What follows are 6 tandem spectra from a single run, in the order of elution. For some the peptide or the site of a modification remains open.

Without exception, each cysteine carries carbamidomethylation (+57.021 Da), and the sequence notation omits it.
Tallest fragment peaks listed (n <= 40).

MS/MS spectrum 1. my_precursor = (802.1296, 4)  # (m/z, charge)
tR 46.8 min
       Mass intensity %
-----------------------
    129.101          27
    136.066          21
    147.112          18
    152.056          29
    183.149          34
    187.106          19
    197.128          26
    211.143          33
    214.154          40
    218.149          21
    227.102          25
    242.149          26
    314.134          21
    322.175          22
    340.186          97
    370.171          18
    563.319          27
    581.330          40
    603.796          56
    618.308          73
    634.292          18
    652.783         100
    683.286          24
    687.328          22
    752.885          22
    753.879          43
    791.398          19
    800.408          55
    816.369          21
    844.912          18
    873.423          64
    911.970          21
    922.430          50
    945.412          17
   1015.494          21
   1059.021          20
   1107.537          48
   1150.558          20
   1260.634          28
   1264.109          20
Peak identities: y1 +K = 147.112, y2 +A = 218.149, y6 = 618.308, y12(2+) = 683.286, b2 +QL = 242.149, b5 +PLE = 581.330, y1-H2O = 129.101, y7-H3PO4 = 687.328, y8-H3PO4 = 816.369, y9-H3PO4 = 945.412, y12-H3PO4(2+) = 634.292, y16-H3PO4(2+) = 844.912, y17-H3PO4(2+) = 873.423, y20-H3PO4(2+) = 1015.494, y21-H3PO4(2+) = 1059.021, y22-H3PO4(2+) = 1107.537, y25-H3PO4(2+) = 1264.109, b3-NH3 = 322.175, b5-H2O = 563.319, b18-H2O(2+) = 911.970, a2 = 214.154, int(LP-CO) = 183.149, int(LP) = 211.143, int(EP) = 227.102, int(PES) = 314.134, int(PLE) = 340.186, int(PSGQ) = 370.171
Peptide matches:
* QLPLEPESPSGQVGPRPAPPQEES[Phospho]PSSEAK | 90%

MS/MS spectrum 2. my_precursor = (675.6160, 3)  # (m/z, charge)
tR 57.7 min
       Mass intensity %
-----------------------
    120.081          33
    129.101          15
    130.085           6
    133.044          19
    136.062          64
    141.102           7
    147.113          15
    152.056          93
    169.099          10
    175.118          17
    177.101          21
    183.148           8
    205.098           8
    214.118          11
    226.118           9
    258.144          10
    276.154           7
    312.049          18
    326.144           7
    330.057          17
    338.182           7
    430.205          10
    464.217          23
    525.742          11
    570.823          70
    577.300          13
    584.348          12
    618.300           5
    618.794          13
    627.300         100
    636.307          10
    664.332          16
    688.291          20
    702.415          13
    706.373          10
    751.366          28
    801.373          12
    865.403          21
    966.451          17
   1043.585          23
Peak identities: y1 +K = 147.113, y2 +E = 276.154, y4 +GM = 464.217, y5 +L = 577.300, y6 +S = 664.332, y7 +S = 751.366, y8 +N = 865.403, y9 +T = 966.451, b2 +GF = 205.098, y1-H2O = 129.101, y1-NH3 = 130.085, y2-H2O = 258.144, b5-H3PO4 = 430.205, b7-H3PO4 = 688.291, b8-H3PO4 = 801.373, a2 = 177.101, imm F = 120.081, imm C(cam) = 133.044
Peptide matches:
* GFGS[Phospho]VEELCTNSSLGMEK | 99%

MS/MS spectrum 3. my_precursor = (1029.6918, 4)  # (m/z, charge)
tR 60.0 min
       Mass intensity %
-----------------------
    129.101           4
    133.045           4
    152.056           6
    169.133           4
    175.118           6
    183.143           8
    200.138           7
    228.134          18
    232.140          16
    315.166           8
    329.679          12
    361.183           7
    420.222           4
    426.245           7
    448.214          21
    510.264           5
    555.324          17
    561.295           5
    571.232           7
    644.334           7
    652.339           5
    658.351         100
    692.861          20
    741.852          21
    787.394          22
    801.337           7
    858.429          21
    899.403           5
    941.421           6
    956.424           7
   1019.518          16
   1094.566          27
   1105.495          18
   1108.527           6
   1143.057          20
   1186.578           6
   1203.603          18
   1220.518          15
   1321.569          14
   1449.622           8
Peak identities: y1 +R = 175.118, y2 +G = 232.140, y3 +E = 361.183, y4 +S = 448.214, y5 +L = 561.295, y6 +P = 658.351, y6(2+) = 329.679, y7 +E = 787.394, y8 +A = 858.429, y10 +SC = 1105.495, y11 +D = 1220.518, y12 +T = 1321.569, y13 +Q = 1449.622, b2 +NL = 228.134, b3 +S = 315.166, b9 = 956.424, b11-H2O = 1108.527, a2 = 200.138, int(PSQEE) = 571.232
Peptide matches:
* NLSPSQEEAGLEDGVS[Phospho]GEISDTELEQTDSCAEPLSEGR | 30%
* NLSPSQEEAGLEDGVSGEIS[Phospho]DTELEQTDSCAEPLSEGR | 30%
* NLSPS[Phospho]QEEAGLEDGVSGEISDTELEQTDSCAEPLSEGR | 15%
* NLSPSQEEAGLEDGVSGEISDT[Phospho]ELEQTDSCAEPLSEGR | 10%
The fragments leave the site open.

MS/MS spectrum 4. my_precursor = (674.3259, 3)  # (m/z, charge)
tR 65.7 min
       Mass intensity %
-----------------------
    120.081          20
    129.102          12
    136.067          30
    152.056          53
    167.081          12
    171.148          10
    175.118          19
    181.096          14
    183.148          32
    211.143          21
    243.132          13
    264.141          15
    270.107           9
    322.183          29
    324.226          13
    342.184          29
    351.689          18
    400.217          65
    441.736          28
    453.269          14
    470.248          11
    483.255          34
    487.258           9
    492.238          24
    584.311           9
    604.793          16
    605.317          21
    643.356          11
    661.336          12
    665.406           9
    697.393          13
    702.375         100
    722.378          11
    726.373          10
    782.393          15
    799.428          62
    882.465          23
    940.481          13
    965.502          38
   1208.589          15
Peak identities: y1 +R = 175.118, y4 +STE = 492.238, y5 +L = 605.317, y6 +P = 702.375, y6(2+) = 351.689, y7 +P = 799.428, y7(2+) = 400.217, b3 +MPL = 342.184, b5 +LE = 584.311, b6 +L = 697.393, b9 +GGE = 940.481, y7-NH3 = 782.393, y8-H3PO4 = 882.465, y8-H3PO4(2+) = 441.736, int(PL-CO) = 183.148, int(PL) = 211.143, int(LE) = 243.132, int(PLL) = 324.226, int(PLLE) = 453.269
Peptide matches:
* MPLLELGGETT[Phospho]PPLSTER | 98%

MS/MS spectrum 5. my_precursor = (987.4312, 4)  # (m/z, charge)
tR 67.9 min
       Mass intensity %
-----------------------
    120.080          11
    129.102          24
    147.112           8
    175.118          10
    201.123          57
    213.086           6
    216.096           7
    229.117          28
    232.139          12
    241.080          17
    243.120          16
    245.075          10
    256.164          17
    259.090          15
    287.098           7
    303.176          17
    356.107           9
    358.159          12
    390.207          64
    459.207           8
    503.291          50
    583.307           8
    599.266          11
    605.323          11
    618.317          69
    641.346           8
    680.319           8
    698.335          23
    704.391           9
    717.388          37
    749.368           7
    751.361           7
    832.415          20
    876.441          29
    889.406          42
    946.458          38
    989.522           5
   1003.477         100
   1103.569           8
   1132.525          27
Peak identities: y1 +R = 175.118, y2 +G = 232.139, y3 +A = 303.176, y4 +S = 390.207, y5 +I = 503.291, y6 +D = 618.317, y7 +V = 717.388, y8 +D = 832.415, y10 +GG = 946.458, y11 +G = 1003.477, y12 +E = 1132.525, b2 +DL = 229.117, b3 +E = 358.159, b4 +T = 459.207, b13(2+) = 749.368, b6-H3PO4 = 599.266, b7-H3PO4 = 698.335, a2 = 201.123, int(SAG) = 216.096, int(EE-H2O) = 241.080, int(ED) = 245.075, int(EE) = 259.090, int(GGGD) = 287.098, imm F = 120.080
Peptide matches:
* DLETGT[Phospho]VLFEIAKPCVSDQEEDEEEGGGDVDISAGR | 45%
* DLETGTVLFEIAKPCVS[Phospho]DQEEDEEEGGGDVDISAGR | 40%
* DLET[Phospho]GTVLFEIAKPCVSDQEEDEEEGGGDVDISAGR | 5%
The fragments leave the site open.

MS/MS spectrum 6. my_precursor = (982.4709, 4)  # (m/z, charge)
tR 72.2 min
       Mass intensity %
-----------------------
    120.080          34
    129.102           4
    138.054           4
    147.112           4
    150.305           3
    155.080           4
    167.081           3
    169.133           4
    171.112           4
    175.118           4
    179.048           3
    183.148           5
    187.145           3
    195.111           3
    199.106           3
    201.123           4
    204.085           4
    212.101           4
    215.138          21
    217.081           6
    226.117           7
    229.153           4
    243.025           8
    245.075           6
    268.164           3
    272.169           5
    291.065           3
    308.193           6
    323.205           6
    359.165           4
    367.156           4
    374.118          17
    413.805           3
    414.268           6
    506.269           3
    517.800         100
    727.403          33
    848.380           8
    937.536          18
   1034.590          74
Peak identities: nothing assigned
Peptide matches: unassigned

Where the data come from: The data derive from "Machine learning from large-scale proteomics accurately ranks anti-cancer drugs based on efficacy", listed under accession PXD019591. Sample organism: Homo sapiens. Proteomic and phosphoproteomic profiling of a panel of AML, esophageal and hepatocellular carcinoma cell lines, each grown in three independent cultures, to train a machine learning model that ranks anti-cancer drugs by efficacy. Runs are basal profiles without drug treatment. The peptides come from proteins digested with trypsin. MS instrument: Q Exactive Plus.